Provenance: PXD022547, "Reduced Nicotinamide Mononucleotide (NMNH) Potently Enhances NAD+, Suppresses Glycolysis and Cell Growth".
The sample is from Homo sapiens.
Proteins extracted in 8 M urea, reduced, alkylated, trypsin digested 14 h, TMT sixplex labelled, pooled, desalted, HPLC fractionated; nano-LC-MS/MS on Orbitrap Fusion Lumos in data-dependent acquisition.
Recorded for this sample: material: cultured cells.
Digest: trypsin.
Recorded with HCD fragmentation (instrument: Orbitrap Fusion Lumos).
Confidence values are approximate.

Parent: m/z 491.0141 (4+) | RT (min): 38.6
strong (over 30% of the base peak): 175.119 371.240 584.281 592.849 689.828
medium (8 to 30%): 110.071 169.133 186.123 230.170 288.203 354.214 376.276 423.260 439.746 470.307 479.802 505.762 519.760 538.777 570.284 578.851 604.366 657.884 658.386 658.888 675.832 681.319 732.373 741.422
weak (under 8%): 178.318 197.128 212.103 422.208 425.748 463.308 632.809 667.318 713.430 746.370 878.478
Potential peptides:
- [+229.1629]-FINHHC[+57.0215]EPNLVPVR: 0.99
Mods: a TMT 6/10/11-plex tag on the N-terminus and carbamidomethylation on C6; Formula: C85[13C]4H138N25[15N]O22S; Source protein: Histone-lysine N-methyltransferase EHMT1 (EHMT1, Q9H9B1); Neutral mass: 1960.027 Da
Ion assignments: 371.240 = y3, 689.828 = b9++, 584.281 = b7++, 175.119 = y1, 741.422 = b4, 519.760 = b6++, 110.071 = imm(H), 230.170 = intact tag, 439.746 = b5++, 604.366 = b3, 169.133 = internal-VP-CO, 470.307 = y4, 354.214 = y3-NH3, 186.123 = y3++, 681.319 = b9-NH3++, 878.478 = b5, 422.208 = b8+++, 746.370 = b10++, 713.430 = a4, 212.103 = internal-PN, 632.809 = b8++, 197.128 = internal-VP